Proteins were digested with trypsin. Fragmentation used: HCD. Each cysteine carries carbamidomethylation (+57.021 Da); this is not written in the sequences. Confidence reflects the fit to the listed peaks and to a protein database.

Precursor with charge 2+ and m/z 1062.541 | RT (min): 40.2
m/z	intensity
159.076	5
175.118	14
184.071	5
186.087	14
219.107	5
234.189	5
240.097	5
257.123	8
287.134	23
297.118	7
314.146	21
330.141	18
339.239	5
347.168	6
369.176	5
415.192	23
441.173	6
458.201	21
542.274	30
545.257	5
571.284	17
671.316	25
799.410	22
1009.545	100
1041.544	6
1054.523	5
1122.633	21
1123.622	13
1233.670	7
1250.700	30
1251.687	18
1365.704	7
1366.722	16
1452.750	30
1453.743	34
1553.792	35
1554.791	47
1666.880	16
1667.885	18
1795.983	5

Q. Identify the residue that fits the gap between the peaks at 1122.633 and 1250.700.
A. Measured gap 128.067 versus residue mass 128.059: a match to glutamine (Q).

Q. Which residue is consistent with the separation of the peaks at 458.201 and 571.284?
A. Gap 113.083: leucine or isoleucine (L/I), residue mass 113.084.

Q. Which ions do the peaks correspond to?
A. 1009.545 y8, 1554.791 y13 13C, 1553.792 y13, 1453.743 y12 13C, 1452.750 y12, 1250.700 y10, 542.274 y4, 671.316 y5, 799.410 y6, 1122.633 y9, 458.201 b4, 314.146 internal GQQ, 330.141 b3, 1667.885 y14 13C, 571.284 b5, 1666.880 y14, 186.087 internal GQ, 175.118 y1, 257.123 internal QQ, 1365.704 y11, 1233.670 y10-NH3, 441.173 b4-NH3, 339.239 internal PIK, 184.071 b2-H2O

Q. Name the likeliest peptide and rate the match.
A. (+43.01)-TGQQLTSDQLPIKEGYFR
Match confidence: 99%

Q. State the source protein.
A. Target of Nesh-SH3 (ABI3BP, Q7Z7G0), residues 1017 to 1034.

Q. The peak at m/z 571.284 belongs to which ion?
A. m/z 571.284 is b5: the first 5 residues (TGQQL), charge 1+.

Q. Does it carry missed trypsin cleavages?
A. It contains 1, located after K13.

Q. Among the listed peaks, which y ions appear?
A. y1, y4, y5, y6, y8, y9, y10, y11, y12, y13 and y14.